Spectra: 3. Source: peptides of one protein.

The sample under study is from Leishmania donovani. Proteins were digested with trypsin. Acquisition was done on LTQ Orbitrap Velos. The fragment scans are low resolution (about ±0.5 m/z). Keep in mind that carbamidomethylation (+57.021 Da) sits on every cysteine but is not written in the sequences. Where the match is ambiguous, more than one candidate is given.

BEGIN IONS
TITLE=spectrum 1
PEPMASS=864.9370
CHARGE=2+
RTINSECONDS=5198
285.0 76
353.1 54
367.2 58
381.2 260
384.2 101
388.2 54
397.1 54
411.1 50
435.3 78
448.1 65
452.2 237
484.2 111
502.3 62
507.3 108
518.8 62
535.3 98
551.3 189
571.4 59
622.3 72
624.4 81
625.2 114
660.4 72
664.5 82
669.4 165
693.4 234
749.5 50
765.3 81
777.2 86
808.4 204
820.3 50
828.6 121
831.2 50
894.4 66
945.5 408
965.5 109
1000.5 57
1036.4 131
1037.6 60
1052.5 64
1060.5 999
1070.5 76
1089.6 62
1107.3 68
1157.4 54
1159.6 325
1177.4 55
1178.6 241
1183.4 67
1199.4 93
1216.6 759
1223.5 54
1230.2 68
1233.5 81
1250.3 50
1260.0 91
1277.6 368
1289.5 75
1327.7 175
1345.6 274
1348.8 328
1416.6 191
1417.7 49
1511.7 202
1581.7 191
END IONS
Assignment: VNVAEGVDHDAAVAYAK
How sure: 0.99
Ions assigned:
1060.5 y10
1216.6 y12
945.5 y9
1277.6 b13
1348.8 b14
1159.6 y11
1345.6 y13
381.2 y3
1178.6 b12
452.2 y4
693.4 y7
808.4 y8
1511.7 b15
1416.6 y14
551.3 y5
1327.7 y13-H2O
669.4 b7
1036.4 b10
384.2 b4
664.5 y13-H2O²⁺
435.3 y4-NH3
622.3 y6
518.8 b10²⁺
1089.6 b11-H2O
1037.6 b10 iso1
571.4 y11-H2O²⁺
367.2 b4-NH3
749.5 y15-H2O²⁺
1417.7 y14 iso1

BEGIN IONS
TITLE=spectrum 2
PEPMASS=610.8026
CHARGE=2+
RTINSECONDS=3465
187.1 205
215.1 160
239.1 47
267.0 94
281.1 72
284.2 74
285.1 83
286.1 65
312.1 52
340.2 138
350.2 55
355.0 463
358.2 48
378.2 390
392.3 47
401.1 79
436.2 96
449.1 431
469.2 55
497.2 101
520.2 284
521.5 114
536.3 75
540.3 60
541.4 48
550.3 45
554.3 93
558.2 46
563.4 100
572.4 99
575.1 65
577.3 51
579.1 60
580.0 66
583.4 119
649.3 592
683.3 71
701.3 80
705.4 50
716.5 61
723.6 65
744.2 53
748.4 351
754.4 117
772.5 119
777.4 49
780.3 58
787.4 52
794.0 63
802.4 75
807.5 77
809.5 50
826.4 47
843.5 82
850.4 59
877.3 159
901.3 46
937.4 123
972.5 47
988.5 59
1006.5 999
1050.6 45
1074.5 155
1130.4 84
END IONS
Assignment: TIEEVEAACAK
How sure: 0.99
Ions assigned:
1006.5 y9
649.3 y6
449.1 y4
378.2 y3
748.4 y7
520.2 y5
187.1 a2
215.1 b2
877.3 y8
1074.5 b10
772.5 b7
754.4 b7-H2O
572.4 b5
554.3 b5-H2O
843.5 b8
701.3 b6
683.3 b6-H2O
988.5 y9-H2O

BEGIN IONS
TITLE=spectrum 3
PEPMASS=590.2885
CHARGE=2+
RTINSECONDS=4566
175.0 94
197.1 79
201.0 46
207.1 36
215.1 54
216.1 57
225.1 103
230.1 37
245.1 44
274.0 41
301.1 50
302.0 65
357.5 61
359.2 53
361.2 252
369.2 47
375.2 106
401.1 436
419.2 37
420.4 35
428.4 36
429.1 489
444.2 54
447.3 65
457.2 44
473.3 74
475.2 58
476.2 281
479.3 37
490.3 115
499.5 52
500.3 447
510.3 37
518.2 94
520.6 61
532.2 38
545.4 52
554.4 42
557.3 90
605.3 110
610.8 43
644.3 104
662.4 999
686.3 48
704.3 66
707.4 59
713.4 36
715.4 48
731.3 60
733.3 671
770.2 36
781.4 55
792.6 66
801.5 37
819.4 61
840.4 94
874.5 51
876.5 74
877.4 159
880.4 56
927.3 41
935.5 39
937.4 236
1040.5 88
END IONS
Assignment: ELGFAGETAER
How sure: 0.99
Ions assigned:
662.4 y6
733.3 y7
429.1 b4-H2O
500.3 b5-H2O
476.2 y4
937.4 y9
490.3 a5
605.3 y5
375.2 y3
644.3 y6-H2O
225.1 b2-H2O
518.2 b5
175.0 y1
557.3 b6-H2O
876.5 b9
704.3 b7
447.3 b4
880.4 y8
215.1 a2
686.3 b7-H2O
715.4 y7-H2O
419.2 a4

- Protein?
  Succinate--CoA ligase [ADP-forming] subunit beta, mitochondrial (CGC20_28430, A0A3S7XB31).

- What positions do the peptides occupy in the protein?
  TIEEVEAACAK (46-56), VNVAEGVDHDAAVAYAK (176-192), ELGFAGETAER (193-203).

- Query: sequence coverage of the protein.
  The covered part amounts to 39 of 413 residues (9%).